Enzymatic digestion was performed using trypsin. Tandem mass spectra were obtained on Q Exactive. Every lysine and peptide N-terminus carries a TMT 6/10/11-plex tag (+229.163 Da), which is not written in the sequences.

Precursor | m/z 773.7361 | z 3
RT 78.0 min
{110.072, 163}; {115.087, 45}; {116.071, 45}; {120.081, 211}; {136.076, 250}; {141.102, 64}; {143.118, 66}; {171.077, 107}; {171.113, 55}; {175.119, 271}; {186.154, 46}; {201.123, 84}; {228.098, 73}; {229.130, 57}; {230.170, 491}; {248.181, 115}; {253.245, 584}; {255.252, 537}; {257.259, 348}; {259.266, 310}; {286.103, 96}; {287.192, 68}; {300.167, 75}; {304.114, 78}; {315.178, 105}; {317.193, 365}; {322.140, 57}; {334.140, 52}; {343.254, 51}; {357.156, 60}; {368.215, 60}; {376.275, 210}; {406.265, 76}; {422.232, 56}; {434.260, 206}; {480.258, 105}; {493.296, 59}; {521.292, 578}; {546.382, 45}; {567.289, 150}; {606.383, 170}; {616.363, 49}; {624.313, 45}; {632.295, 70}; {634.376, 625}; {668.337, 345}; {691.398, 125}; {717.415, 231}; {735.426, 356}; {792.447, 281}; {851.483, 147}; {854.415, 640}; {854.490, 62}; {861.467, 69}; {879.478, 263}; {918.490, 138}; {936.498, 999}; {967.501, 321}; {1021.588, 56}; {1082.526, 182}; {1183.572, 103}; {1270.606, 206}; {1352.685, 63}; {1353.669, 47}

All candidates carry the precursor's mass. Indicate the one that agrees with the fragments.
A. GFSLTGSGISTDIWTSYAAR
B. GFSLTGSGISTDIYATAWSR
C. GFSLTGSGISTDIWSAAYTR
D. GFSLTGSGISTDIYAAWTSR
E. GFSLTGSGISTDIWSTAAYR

A, namely GFSLTGSGISTDIWTSYAAR.

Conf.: confident
Annotation: 120.081 immonium F, 136.076 immonium Y, 143.118 internal-GI-28, 171.113 internal-GI, 175.119 y1, 201.123 internal-SL, 229.130 y2-17, 230.170 intact tag, 286.103 internal-STD-18, 287.192 b1, 300.167 y3-17, 304.114 internal-STD, 317.193 y3, 322.140 internal-SYA, 406.265 a2, 434.260 b2, 480.258 y4, 493.296 a3, 521.292 b3, 567.289 y5, 606.383 a4, 616.363 b4-18, 634.376 b4, 668.337 y6, 717.415 b5-18, 735.426 b5, 792.447 b6, 851.483 a7, 854.415 y7, 861.467 b7-18, 879.478 b7, 918.490 b8-18, 936.498 b8, 967.501 y8, 1082.526 y9, 1183.572 y10, 1270.606 y11, 1352.685 b12